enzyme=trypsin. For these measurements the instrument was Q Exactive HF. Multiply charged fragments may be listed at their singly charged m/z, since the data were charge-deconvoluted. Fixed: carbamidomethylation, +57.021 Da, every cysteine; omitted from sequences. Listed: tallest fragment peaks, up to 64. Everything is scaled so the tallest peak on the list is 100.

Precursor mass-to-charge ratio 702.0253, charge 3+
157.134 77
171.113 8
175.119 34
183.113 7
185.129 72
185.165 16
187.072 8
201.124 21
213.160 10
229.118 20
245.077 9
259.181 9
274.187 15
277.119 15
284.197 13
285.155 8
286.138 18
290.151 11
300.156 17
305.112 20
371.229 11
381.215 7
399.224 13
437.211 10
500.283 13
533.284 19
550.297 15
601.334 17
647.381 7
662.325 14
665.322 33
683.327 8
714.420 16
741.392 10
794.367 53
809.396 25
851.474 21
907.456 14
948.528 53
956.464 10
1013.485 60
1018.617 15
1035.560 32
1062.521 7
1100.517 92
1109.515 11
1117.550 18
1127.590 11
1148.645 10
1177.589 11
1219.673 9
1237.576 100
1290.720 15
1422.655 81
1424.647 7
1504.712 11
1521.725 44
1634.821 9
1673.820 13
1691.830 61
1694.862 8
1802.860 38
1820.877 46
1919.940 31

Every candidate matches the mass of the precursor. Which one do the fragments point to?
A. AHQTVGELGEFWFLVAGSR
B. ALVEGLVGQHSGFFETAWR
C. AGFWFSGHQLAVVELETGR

Answer: B
b and y ions with a match: 1 for A, 17 for B and 1 for C.

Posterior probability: 99%
Peaks accounted for:
175.119,y1
533.284,y4
662.325,y5
809.396,y6
956.464,y7
1013.485,y8
1100.517,y9
1237.576,y10
683.327,y11^2+
1422.655,y12
1521.725,y13
1634.821,y14
1691.830,y15
1820.877,y16
1919.940,y17
185.129,b2
284.197,b3
1504.712,y13-NH3
1673.820,y15-H2O
1802.860,y16-H2O
157.134,a2
171.113,int. GL
185.165,int. LV-CO
187.072,int. EG
201.124,int. VE-CO
213.160,int. LV
229.118,int. VE
277.119,int. FE
285.155,int. VGQ
286.138,int. VEG
300.156,int. EGL
399.224,int. LVEG